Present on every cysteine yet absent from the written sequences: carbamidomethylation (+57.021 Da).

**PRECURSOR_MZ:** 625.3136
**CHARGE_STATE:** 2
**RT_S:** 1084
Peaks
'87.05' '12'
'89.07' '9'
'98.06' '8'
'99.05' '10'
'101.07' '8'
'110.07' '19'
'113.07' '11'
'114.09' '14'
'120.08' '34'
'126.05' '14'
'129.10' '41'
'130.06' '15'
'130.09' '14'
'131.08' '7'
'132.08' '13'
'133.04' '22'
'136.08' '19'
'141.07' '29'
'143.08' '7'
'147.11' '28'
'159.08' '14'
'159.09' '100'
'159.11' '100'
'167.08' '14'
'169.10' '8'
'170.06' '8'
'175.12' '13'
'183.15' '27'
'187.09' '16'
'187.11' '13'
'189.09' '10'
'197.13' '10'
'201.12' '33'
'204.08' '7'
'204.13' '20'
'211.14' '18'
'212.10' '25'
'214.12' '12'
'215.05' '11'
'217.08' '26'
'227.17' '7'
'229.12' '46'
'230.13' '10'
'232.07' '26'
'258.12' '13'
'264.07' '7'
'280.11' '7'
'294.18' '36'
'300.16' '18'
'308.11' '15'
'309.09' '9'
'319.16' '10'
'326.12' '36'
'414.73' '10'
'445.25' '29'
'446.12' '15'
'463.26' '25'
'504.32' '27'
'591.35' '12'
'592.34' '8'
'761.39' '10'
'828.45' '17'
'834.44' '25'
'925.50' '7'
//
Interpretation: GTAWDQSPIFK, 50%; alternatively GTAWDQSPLFK, 50%
Observed mass: 1248.613 Da
Assigned peaks (first sequence):
Q immonium	101.07
F immonium	120.08
y1-H2O	129.10
y1-NH3	130.09
a2	131.08
b2-H2O	141.07
y1	147.11
b2	159.08
W immonium	159.09
b3-H2O	212.10
y2	294.18
y4	504.32
y5	591.35
y7	834.44

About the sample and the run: enzyme=trypsin. Peptides were fragmented with HCD and the spectra were recorded on Q Exactive.